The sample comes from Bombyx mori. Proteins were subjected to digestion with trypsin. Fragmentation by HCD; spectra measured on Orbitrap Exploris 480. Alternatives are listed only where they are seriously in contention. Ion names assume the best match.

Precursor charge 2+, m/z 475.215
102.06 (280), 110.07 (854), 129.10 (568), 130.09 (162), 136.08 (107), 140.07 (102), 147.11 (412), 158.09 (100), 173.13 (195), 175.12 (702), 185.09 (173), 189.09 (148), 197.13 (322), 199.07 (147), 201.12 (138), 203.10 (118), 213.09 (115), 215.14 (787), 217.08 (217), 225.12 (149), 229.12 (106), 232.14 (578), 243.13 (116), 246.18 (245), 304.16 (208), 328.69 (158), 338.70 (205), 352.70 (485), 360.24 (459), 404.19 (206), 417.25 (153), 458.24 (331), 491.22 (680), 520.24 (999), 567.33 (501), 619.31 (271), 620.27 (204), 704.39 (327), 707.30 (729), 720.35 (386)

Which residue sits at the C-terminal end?
It is arginine (R).

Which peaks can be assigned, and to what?
y1 +R: 175.12
y2 +G: 232.14
y4 +GD: 404.19
y5 +S: 491.22
y6 +E: 620.27
y7 +S: 707.30
b2 +EL: 243.13
y1-NH3: 158.09
b2-H2O: 225.12
a1: 102.06
a2: 215.14

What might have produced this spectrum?
ELSESGDGR
Estimated confidence: almost certain

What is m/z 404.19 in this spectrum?
The identity of the m/z 404.19 peak is y4: the last 4 residues (GDGR), charge 1+.

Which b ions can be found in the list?
b2.

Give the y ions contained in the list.
y1, y2, y4, y5, y6 and y7.